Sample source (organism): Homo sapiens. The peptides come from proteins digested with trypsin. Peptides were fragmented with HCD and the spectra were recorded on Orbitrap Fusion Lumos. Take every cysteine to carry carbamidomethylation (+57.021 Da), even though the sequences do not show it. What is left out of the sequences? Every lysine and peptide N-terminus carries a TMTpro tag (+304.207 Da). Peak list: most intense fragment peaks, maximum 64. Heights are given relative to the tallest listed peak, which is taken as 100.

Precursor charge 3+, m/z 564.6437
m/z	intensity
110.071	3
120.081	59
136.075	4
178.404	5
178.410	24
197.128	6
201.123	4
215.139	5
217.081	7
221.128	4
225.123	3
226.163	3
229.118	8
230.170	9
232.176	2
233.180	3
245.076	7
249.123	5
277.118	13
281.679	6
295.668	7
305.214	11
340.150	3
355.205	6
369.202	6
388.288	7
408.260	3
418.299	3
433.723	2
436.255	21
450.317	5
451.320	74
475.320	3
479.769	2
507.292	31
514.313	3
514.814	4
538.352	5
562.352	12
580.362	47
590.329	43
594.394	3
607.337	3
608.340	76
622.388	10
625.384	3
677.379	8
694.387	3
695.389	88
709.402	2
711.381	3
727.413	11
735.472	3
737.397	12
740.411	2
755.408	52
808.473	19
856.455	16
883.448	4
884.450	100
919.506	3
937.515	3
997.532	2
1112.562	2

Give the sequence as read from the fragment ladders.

Precursor m/z 564.6437, charge 3+, neutral mass 1690.909 Da.

y series, C-terminal end first, starting from the mass of water plus a proton (19.018):
y1 451.320: +432.302 = K(+304.21)
y2 580.362: +129.042 = E
y3 695.389: +115.027 = D
y4 808.473: +113.084 = L/I
y5 937.515: +129.042 = E
From: last y ion; to: whole peptide (MH+); difference: 754.40 = residues left unassigned

b series, N-terminal residue first, counted from a proton (1.007):
b1 436.255: +435.248 = M with the terminal +304.21
b2 507.292: +71.037 = A
b3 608.340: +101.048 = T
b4 755.408: +147.068 = F
b5 884.450: +129.042 = E
b6 997.532: +113.082 = L/I
b7 1112.562: +115.030 = D
Delta (MH+ - H2O - last b): 561.34 = possibly E + K(+304.21)

Matched peptide: MATFEIDEK. Calculated mass: 1690.910 Da. The ladders do not distinguish L from I.

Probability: 99%
Peak annotations: 884.45 b5, 695.39 y3, 608.34 b3, 451.32 y1, 120.08 immonium F, 755.41 b4, 580.36 y2, 590.33 b3-H2O, 507.29 b2, 436.26 b1, 808.47 y4, 856.46 a5, 277.12 internal FE, 562.35 y2-H2O, 737.40 b4-H2O, 727.41 a4, 305.21 cleaved tag, 229.12 internal ID, 677.38 y3-H2O, 217.08 internal DE-CO, 245.08 internal DE, 281.68 y2-H2O++, 249.12 internal TF, 201.12 internal ID-CO, 221.13 internal TF-CO, 408.26 a1, 919.51 y5-H2O, 226.16 y1++, 937.52 y5, 997.53 b6, 1112.56 b7